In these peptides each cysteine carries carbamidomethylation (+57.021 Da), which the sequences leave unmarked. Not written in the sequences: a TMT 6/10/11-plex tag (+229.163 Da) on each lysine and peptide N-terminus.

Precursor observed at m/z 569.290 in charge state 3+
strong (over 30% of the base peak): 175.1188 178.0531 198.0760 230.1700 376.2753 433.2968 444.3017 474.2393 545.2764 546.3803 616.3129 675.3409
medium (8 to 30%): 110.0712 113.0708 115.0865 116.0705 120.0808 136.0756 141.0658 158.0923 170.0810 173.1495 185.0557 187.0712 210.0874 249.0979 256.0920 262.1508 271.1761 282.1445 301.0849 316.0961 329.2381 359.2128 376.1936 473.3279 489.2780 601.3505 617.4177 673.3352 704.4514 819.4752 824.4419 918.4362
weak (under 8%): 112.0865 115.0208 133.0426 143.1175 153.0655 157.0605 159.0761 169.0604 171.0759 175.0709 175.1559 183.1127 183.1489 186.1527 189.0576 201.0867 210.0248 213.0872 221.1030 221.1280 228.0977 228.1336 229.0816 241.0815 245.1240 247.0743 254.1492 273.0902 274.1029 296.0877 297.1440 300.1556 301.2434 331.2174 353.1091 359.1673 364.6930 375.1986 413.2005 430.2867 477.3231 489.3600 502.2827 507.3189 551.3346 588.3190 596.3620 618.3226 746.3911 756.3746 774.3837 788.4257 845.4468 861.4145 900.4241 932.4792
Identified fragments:
- 112.0865: immonium R-NH3
- 158.0923: y1-NH3
- 175.1188: y1
- 228.1336: GLG internal
- 230.1700: cleaved tag
- 245.1240: y2-NH3
- 262.1508: y2
- 282.1445: LGE-H2O internal
- 300.1556: LGE internal
- 331.2174: a1
- 359.1673: y3-NH3
- 359.2128: b1
- 376.1936: y3
- 474.2393: b2
- 489.2780: y4
- 545.2764: b3
- 588.3190: a4
- 616.3129: b4
- 618.3226: y5
- 673.3352: b5
- 675.3409: y6
- 746.3911: a6
- 756.3746: b6-H2O
- 774.3837: b6
- 788.4257: y7
- 845.4468: y8
- 861.4145: b7
- 900.4241: b8-H2O
- 918.4362: b8
- 932.4792: y9
First choice: EDAAGTSGLGELNSR - very high, 99%
Modifications: only the fixed ones | Theoretical neutral mass: 1704.8481 Da | Share of listed intensity explained: 38% | Protein: G patch domain-containing protein 4 (GPATCH4, Q5T3I0) | Position in protein: 266-280 | Measured neutral mass: 1704.848 Da | Order not shown by the fragments: none

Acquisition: The sample analysed here came from Homo sapiens. For digestion, trypsin was used. Data were collected on Q Exactive.